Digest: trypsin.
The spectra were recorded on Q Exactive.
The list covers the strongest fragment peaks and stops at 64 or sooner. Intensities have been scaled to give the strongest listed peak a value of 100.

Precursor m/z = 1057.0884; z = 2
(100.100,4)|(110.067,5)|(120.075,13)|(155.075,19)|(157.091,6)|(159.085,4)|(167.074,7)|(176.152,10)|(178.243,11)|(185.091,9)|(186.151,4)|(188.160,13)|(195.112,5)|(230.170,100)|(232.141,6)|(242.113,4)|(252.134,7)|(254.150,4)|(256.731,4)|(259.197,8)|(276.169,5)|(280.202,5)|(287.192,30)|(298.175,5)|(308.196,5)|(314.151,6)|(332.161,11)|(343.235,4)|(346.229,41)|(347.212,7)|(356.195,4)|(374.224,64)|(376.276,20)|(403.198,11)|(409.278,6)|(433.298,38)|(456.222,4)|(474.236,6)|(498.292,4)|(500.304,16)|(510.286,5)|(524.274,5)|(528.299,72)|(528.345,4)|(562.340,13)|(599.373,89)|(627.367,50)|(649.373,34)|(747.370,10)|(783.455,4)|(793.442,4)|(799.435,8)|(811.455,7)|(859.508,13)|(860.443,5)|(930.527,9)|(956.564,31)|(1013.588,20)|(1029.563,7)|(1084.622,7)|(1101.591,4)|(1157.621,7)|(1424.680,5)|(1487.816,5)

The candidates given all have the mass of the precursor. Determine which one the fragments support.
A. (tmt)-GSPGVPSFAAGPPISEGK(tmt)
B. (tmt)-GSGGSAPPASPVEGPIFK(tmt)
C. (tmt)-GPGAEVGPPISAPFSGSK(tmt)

A: (tmt)-GSPGVPSFAAGPPISEGK(tmt).

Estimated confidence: very strong
Fragment ions:
185.091,SP internal
195.112,PP internal
230.170,cleaved tag
242.113,SPG internal
252.134,GPP internal
254.150,PGV internal
259.197,a1
287.192,b1
298.175,PIS internal
308.196,PPI internal
314.151,PSF-H2O internal
332.161,PSF internal
346.229,a2
374.224,b2
376.276,y1
403.198,PSFA internal
433.298,y2
474.236,PSFAA internal
500.304,a4
510.286,b4-H2O
524.274,PPISE internal
528.299,b4
562.340,y3
599.373,a5
627.367,b5
649.373,y4
783.455,a7
793.442,y14^2
811.455,b7
859.508,y6
956.564,y7
1013.588,y8
1029.563,b9
1084.622,y9
1157.621,b11